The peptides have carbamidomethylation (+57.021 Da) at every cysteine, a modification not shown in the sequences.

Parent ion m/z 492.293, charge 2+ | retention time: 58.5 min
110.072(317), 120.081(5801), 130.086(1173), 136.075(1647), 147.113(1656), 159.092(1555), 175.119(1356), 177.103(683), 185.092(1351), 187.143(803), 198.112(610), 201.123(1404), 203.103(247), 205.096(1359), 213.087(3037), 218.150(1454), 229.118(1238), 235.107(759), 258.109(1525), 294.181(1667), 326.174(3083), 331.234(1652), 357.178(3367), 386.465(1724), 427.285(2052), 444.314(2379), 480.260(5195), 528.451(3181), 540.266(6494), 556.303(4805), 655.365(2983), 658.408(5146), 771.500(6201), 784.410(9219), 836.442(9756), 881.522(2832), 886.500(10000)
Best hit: PDLVDILAK - 0.99
Modified residues: none | Share of listed intensity explained: 32% | Bonds covered: 6 of 8 | Protein's organism: Chlamydomonas reinhardtii | Observed mass: 982.571 Da | Stretches of unproven order: P1-D2, V4-D5
Ions assigned:
b5+ 540.266
y7+ 771.500
y6+ 658.408
b3+ 326.174
b2+ 213.087
y4+ 444.314
y1+ 147.113
y3+ 331.234
y2+ 218.150
y2-NH3+ 201.123
a2+ 185.092
y1-NH3+ 130.086

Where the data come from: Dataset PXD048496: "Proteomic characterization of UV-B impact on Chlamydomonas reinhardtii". The sample material stems from Chlamydomonas reinhardtii. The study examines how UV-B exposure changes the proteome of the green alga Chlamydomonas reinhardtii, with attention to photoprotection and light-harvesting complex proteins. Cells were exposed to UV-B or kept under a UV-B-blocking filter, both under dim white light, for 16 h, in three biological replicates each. The sample: material: cells, membrane-enriched pellet; treatment: UV-B; time: 16 h; medium: High Salt Medium. Proteins were subjected to digestion with trypsin. Analysis was carried out on Q Exactive HF.